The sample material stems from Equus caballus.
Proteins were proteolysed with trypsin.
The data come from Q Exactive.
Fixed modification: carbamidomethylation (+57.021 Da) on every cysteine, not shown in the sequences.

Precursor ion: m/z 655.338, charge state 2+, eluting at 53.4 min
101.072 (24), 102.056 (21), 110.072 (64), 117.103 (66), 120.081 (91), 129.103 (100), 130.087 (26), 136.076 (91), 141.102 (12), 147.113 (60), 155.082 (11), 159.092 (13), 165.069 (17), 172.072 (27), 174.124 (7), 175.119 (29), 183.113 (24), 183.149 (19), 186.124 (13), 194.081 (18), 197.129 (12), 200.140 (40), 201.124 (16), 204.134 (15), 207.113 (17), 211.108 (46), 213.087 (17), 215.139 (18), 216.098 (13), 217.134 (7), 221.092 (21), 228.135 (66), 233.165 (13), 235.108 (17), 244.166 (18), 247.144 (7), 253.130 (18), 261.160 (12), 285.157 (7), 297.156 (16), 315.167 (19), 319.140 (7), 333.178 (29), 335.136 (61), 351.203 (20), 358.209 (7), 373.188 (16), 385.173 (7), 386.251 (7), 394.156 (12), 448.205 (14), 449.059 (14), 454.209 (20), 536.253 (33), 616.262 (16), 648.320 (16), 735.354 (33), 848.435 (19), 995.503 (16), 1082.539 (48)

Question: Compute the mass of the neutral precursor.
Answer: 1308.661 Da, calculated as (m/z − 1.00728) × 2.

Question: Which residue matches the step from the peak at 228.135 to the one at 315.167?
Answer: The gap amounts to 87.032; the matching residue is serine (S) at residue mass 87.032.

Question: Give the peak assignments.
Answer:
ion	m/z
y1+	147.11
y3+	333.18
y4+	448.21
y6+	648.32
y7+	735.35
y8+	848.44
y9+	995.50
y10+	1082.54
b2+	228.14
b3+	315.17
y1-H2O+	129.10
y1-NH3+	130.09
b2-NH3+	211.11
b3-H2O+	297.16
a2+	200.14
Imm-Q	101.07
Imm-E	102.06
Imm-F	120.08

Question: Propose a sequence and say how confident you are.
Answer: VQSFLSSLDGEK (confidence 0.99)